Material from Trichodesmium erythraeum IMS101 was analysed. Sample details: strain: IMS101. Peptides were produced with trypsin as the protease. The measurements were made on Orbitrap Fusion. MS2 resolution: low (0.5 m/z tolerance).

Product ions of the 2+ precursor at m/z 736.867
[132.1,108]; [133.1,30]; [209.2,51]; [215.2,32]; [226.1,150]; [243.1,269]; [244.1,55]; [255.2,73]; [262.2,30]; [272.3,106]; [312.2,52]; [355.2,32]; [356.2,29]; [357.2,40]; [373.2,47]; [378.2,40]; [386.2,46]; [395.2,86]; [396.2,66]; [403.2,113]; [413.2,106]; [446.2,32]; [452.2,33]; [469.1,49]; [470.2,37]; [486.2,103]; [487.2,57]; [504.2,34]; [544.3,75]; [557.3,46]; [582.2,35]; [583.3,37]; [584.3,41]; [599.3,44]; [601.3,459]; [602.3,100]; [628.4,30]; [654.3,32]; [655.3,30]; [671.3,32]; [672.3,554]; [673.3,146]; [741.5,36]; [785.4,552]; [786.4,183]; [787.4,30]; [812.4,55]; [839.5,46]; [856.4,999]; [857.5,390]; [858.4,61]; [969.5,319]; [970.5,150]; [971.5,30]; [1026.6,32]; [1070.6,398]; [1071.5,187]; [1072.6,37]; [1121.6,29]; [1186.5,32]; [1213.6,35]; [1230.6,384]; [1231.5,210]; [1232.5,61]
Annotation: 272.3 is y2, 373.2 is y3, 544.3 is y5, 601.3 is y6, 672.3 is y7, 785.4 is y8, 856.4 is y9, 969.5 is y10, 1070.6 is y11, 1230.6 is y12, 243.1 is b2, 403.2 is b3, 504.2 is b4, 255.2 is y2-NH3, 355.2 is y3-H2O, 583.3 is y6-H2O, 584.3 is y6-NH3, 654.3 is y7-H2O, 839.5 is y9-NH3, 1213.6 is y12-NH3, 226.1 is b2-NH3, 386.2 is b3-NH3, 486.2 is b4-H2O, 599.3 is b5-H2O, 671.3 is b6-NH3, 215.2 is a2, 602.3 is y6 iso1, 673.3 is y7 iso1, 786.4 is y8 iso1, 857.5 is y9 iso1, 970.5 is y10 iso1, 1071.5 is y11 iso1, 1231.5 is y12 iso1
Peptide: NQC[Carbamidomethyl]TIALAGGNTPR
Confidence: 99%
Mods: carbamidomethylation on C3; Theoretical neutral mass: 1471.7202 Da; Intensity explained: 82%; Backbone bonds with an ion: 10 of 13; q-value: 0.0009; From protein: 6-phosphogluconolactonase (pgl, Q118T7); Residues: 34-47; Precursor neutral mass: 1471.719 Da; Stretches of unproven order: N1-Q2, G10-N11, P13-R14